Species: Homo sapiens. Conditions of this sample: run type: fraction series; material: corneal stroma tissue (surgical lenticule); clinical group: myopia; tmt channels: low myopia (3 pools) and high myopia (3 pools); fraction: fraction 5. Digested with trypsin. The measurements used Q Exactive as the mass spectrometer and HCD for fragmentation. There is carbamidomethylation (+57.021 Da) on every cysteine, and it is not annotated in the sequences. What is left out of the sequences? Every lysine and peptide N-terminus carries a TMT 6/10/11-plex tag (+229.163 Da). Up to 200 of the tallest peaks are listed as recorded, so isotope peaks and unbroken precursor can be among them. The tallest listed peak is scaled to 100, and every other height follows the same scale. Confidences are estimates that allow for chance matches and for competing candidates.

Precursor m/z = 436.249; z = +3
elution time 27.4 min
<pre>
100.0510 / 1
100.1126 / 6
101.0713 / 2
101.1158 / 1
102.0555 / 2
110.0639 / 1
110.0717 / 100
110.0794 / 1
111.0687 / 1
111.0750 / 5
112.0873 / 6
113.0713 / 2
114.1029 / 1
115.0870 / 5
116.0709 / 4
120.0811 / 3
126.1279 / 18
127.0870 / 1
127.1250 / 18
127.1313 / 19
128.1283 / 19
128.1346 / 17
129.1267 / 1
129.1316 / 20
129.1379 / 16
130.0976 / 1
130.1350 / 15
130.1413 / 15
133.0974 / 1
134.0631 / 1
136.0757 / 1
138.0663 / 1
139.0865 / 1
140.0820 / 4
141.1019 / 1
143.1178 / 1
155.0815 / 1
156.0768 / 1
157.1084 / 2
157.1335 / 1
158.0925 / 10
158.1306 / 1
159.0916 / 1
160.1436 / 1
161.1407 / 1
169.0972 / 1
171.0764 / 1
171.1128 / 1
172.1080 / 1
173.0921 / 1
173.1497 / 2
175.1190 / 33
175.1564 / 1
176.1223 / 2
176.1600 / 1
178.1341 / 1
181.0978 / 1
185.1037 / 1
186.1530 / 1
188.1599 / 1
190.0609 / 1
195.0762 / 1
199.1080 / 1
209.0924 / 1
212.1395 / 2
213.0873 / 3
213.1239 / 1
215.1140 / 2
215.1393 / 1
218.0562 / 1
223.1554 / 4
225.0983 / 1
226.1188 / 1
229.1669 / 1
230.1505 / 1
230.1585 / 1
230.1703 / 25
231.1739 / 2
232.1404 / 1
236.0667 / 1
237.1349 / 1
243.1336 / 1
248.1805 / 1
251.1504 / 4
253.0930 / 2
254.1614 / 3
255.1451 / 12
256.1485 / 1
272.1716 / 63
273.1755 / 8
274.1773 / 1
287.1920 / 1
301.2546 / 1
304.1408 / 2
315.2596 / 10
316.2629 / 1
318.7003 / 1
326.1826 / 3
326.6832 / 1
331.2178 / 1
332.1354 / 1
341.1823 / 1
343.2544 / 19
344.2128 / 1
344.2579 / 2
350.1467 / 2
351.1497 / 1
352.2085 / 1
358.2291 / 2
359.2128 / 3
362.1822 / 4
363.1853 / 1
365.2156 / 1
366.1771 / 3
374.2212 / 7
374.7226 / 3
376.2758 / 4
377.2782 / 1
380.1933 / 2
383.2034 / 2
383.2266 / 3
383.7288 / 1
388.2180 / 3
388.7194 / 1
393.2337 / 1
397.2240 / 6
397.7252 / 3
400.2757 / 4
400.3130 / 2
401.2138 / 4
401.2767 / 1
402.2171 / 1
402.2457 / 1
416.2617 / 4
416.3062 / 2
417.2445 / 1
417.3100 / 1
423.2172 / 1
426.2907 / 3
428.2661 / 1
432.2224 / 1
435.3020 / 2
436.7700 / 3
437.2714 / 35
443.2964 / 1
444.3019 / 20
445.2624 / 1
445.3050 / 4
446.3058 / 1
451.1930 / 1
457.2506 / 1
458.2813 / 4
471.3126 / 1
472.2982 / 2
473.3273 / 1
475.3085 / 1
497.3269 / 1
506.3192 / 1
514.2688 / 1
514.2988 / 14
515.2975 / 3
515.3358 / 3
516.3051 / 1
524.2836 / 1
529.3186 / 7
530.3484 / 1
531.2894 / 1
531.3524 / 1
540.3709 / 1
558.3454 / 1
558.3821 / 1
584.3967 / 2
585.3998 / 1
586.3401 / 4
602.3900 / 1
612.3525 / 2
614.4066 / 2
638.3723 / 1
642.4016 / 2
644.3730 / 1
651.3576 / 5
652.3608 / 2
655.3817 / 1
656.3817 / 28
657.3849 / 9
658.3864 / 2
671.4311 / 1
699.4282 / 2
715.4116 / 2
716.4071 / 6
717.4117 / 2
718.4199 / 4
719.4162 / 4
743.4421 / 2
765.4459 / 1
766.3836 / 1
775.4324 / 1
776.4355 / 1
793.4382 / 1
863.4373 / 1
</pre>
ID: ITPDHLEPR
Confidence: confident, 99%
Explained intensity: 73%
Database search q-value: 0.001
Specificity: one end was not made by the enzyme
Fragment matches:
* 102.06 = E immonium
* 110.07 = H immonium
* 111.08 = H immonium 13C
* 112.09 = R-NH3 immonium
* 126.13 = reporter
* 127.13 = reporter
* 127.13 = reporter
* 128.13 = reporter
* 128.13 = reporter
* 129.13 = reporter
* 129.13 = reporter
* 129.14 = reporter
* 130.14 = reporter
* 130.14 = reporter
* 157.11 = y1-H2O+
* 158.09 = y1-NH3+
* 171.11 = TP-CO internal
* 175.12 = y1+
* 176.12 = y1+ 13C
* 181.10 = TP-H2O internal
* 199.11 = TP internal
* 213.09 = PD internal
* 215.14 = LE-CO internal
* 223.16 = HL-CO internal
* 225.10 = DH-CO internal
* 230.17 = intact tag
* 231.17 = intact tag 13C
* 243.13 = LE internal
* 251.15 = HL internal
* 253.09 = DH internal
* 254.16 = y2-H2O+
* 255.15 = y2-NH3+
* 256.15 = y2-NH3+ 13C
* 272.17 = y2+
* 273.18 = y2+ 13C
* 274.18 = y2+ 13C2
* 315.26 = a1+
* 316.26 = a1+ 13C
* 326.18 = y5++
* 326.68 = y5++ 13C
* 343.25 = b1+
* 344.26 = b1+ 13C
* 350.15 = PDH internal
* 351.15 = PDH internal 13C
* 362.18 = HLE-H2O internal
* 363.19 = HLE-H2O internal 13C
* 366.18 = DHL internal
* 380.19 = HLE internal
* 383.20 = y3-H2O+
* 388.22 = b5-H2O++
* 388.72 = b5-H2O++ 13C
* 397.22 = b5++
* 397.73 = b5++ 13C
* 401.21 = y3+
* 402.22 = y3+ 13C
* 416.31 = a2+
* 417.31 = a2+ 13C
* 423.22 = y7-H2O++
* 426.29 = b2-H2O+
* 432.22 = y7++
* 444.30 = b2+
* 445.31 = b2+ 13C
* 446.31 = b2+ 13C2
* 451.19 = TPDH internal
* 514.30 = y4+
* 515.30 = y4+ 13C
* 516.31 = y4+ 13C2
* 638.37 = b4-H2O+
* 651.36 = y5+
* 652.36 = y5+ 13C
* 656.38 = b4+
* 657.38 = b4+ 13C
* 658.39 = b4+ 13C2
* 765.45 = a5+
* 766.38 = y6+
* 775.43 = b5-H2O+
* 776.44 = b5-H2O+ 13C
* 793.44 = b5+
* 863.44 = y7+